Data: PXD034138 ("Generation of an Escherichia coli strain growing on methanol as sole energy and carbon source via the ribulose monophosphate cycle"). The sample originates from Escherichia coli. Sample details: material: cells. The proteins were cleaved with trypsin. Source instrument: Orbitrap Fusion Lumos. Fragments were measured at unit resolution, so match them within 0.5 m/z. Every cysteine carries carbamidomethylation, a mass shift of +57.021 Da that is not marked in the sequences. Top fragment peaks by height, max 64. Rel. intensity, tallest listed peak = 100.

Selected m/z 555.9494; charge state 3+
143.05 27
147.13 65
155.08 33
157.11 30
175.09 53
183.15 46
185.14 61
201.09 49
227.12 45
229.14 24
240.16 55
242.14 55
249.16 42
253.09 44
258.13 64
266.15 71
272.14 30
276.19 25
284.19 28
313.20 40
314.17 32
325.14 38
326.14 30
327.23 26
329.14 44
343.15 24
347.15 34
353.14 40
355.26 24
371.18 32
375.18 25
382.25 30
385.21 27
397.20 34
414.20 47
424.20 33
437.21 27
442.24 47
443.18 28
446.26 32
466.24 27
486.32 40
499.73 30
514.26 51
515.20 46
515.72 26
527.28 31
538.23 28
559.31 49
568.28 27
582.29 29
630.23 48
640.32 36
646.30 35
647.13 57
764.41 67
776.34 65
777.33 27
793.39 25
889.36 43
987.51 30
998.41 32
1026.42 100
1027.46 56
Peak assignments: 147.13 y1 +K | 276.19 y2 +E | 375.18 y3 +V | 640.32 y5 +HQ | 568.28 y9²⁺ | 776.34 b6 | 889.36 b7 +L | 1026.42 b8 +H | 343.15 b8³⁺ | 582.29 b9²⁺ +H | 646.30 b10²⁺ or y10²⁺ | 1027.46 b8+i
Match: FDLRDELHHQVEK
ID confidence: 0.98
Error: -0.4 ppm | Cleavages seen: 8 of 12 | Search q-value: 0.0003 | Protein match: Succinate semialdehyde dehydrogenase [NAD(P)+] Sad (sad, P76149) | Residues: 313-325 | Protein's organism: Escherichia coli